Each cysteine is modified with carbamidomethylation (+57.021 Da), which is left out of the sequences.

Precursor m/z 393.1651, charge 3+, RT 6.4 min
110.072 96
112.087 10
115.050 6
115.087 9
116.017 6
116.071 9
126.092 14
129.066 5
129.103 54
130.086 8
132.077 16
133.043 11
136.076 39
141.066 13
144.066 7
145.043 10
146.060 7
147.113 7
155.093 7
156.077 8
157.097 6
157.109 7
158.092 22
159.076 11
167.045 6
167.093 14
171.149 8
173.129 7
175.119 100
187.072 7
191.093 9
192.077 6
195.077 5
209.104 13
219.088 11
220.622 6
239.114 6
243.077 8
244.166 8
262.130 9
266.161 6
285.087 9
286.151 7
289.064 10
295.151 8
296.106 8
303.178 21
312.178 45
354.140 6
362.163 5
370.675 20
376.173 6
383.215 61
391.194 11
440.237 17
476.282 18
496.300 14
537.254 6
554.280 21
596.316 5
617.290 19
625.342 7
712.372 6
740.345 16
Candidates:
- NCYGENHQR: 0.99
Precursor error: +0.4 ppm
Explained intensity: 42%
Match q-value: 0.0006
Protein: NEDD8 ultimate buster 1 (Nub1, P54729)
Location: 315-323
Neutral mass: 1176.473 Da
Order not fixed by the main ion series: N1-Y3, G4-E5
Fragment matches: 110.072 imm(H), 112.087 imm(R-17), 133.043 imm(C(cam)), 136.076 imm(Y), 157.109 y1-18, 158.092 y1-17, 175.119 y1, 220.622 y3^2, 286.151 y2-17, 303.178 y2, 362.163 y6-17^2, 370.675 y6^2, 440.237 y3, 537.254 y4-17, 554.280 y4, 740.345 y6

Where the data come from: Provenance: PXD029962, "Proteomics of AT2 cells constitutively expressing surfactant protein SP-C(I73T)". The origin of the sample is Mus musculus. Recorded for this sample: strain: C57BL/6J; material: isolated lung alveolar type 2 cells; genotype: Sftpc I73T knock-in (I73T/CreERT). The proteins were cleaved with trypsin. Instrument: Q Exactive HF; fragmentation: HCD.